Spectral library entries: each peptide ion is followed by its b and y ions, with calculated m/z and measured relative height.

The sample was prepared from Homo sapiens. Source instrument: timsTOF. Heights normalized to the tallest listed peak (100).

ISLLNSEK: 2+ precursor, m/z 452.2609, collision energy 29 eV
703.398:100 = y6
790.430:94 = y7
477.230:83 = y4
314.207:55 = b3
628.366:49 = b6
757.409:46 = b7
363.187:27 = y3
590.314:25 = y5

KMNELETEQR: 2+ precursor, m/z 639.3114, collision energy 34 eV
775.394:100 = y6
662.310:99 = y5
1018.480:99 = y8
303.178:98 = y2
745.355:94 = b6
533.268:72 = y4
1149.521:68 = y9
975.445:65 = b8
616.312:60 = b5
432.220:53 = y3
904.437:53 = y7
503.228:49 = b4

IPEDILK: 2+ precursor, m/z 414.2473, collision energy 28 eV
714.403:100 = y6
617.350:98 = y5
455.214:93 = b4
488.308:71 = y4
568.298:62 = b5
373.281:40 = y3

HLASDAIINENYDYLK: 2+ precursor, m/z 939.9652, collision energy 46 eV
821.452:100 = b8
595.283:96 = b6
251.150:77 = b2
322.187:71 = b3
1171.563:66 = y9
538.287:63 = y4
1058.479:62 = y8
524.246:51 = b5
708.367:41 = b7
815.393:41 = y6
1284.647:39 = y10
1178.580:35 = b11
935.495:34 = b9
944.436:32 = y7
423.260:28 = y3
1355.684:26 = y11